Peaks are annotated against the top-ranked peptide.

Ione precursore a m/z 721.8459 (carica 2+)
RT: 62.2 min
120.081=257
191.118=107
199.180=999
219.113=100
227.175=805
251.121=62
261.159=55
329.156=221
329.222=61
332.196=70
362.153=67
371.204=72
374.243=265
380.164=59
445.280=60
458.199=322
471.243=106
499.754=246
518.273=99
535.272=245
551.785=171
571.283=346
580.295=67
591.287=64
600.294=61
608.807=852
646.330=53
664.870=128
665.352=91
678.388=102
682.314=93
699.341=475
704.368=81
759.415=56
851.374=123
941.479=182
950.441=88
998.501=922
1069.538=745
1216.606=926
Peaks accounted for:
| m/z | ion |
|---|---|
| 851.37 | y8 |
| 950.44 | y9 |
| 380.16 | b3 |
| 362.15 | b3-H2O |
| 251.12 | a2 |
| 120.08 | imm F |
ID: MFTIVGTSESNEK [very likely, 90%]
Mods: none; Share of listed intensity explained: 7%; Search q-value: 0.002; Protein match: PolyC-binding proteins alphaCP-1 and related KH domain proteins (A0A0F7SSP8); Measured neutral mass: 1441.677 Da

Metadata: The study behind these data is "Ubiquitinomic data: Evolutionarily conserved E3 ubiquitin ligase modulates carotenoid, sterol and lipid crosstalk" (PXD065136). Derived from Phaffia rhodozyma. Proteins were extracted from 12 h cultures in urea buffer, alkylated with iodoacetamide, digested with trypsin and desalted on C18. K-ε-GG peptides were enriched by antibody. Analysis used nanoLC C18 on a Q Exactive HF-X in positive mode, DDA top20 with HCD. Conditions of this sample: strain: CBS 6938; genotype: wild type; material: cells; time: 12 h culture; extract: K-ε-GG ubiquitin remnant peptide enrichment. The enzyme used for digestion was trypsin. Instrument and fragmentation method: Q Exactive HF-X, HCD.